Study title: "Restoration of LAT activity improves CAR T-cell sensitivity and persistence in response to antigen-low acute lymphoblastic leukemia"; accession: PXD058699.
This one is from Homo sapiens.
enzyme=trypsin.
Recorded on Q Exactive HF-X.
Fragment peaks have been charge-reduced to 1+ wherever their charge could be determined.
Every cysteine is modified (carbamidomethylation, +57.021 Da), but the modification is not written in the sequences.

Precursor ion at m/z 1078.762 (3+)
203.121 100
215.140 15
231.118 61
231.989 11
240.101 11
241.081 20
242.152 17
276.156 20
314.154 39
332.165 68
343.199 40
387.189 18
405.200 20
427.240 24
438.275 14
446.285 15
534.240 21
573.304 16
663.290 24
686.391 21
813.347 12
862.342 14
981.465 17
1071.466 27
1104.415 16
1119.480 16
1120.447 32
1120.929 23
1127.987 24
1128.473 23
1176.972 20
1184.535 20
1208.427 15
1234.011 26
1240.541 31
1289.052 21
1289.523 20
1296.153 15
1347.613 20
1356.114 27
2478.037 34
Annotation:
y2 +EK: 276.156
y3 +E: 405.200
y4 +E: 534.240
y5 +E: 663.290
b2 +MV: 231.118
b3 +T: 332.165
b5 +LQ: 573.304
b6 +L: 686.391
y3-H2O: 387.189
b3-H2O: 314.154
b4-H2O: 427.240
a2: 203.121
TL internal: 215.140
LQ internal: 242.152
TLQ internal: 343.199
Candidate: MVTLQLLNQQEQEKEES(ph)S(ph)S(ph)EEEEEK (likely, 80%); something else (long shot, 20%)
Neutral mass: 3233.264 Da